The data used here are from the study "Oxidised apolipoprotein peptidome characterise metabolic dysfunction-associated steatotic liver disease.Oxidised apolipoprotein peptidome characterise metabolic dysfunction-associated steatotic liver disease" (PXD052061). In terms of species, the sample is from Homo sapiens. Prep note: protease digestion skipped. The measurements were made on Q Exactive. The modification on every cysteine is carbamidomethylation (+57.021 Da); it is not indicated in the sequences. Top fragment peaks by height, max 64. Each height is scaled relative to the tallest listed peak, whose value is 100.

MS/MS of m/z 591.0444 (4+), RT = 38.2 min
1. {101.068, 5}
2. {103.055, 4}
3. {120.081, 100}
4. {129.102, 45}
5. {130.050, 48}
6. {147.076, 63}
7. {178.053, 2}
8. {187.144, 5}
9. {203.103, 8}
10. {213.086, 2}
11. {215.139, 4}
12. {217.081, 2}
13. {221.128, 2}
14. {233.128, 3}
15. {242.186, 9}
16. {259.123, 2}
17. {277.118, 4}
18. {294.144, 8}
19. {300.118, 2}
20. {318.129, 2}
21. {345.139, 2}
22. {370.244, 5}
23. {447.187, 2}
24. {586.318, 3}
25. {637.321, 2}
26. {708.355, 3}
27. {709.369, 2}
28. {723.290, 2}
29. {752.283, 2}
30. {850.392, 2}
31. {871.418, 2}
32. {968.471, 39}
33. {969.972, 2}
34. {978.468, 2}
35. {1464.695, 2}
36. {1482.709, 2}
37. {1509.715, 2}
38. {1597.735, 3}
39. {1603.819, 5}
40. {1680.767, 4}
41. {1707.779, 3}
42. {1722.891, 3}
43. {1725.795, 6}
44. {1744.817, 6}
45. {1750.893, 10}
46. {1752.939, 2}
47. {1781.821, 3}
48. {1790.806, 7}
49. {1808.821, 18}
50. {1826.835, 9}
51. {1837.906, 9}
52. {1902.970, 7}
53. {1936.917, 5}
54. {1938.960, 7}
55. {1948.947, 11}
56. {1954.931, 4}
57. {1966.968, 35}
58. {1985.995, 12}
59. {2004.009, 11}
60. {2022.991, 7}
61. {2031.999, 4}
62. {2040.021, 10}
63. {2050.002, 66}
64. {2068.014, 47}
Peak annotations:
imm(F): 120.081
y1-NH3: 130.050
y1: 147.076
int SE: 217.081
b2: 242.186
y2-NH3: 277.118
y2: 294.144
int SET-H2O: 300.118
int SET: 318.129
int QSE: 345.139
b3: 370.244
b5: 586.318
b12++: 709.369
b13: 1603.819
a14: 1722.891
b14: 1750.893
b15: 1837.906
b16-CH4SO: 1902.970
a16: 1938.960
b16-H2O: 1948.947
b16: 1966.968
b17-CH4SO: 2004.009
a17: 2040.021
b17-H2O: 2050.002
b17: 2068.014
Assignment: IKQSELSAKM[Oxidation]REWFSETFQ
Probability correct: 0.98
PTMs: oxidation on M10 | Chemical formula: C105H161N27O33S | Calculated mass: 2360.1471 Da | Error: +0.6 ppm | Matched intensity: 66% | Bonds covered: 10 of 18 | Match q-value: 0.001 | Residues whose order the peaks leave open: I1-K2, S4-E5, L6-E12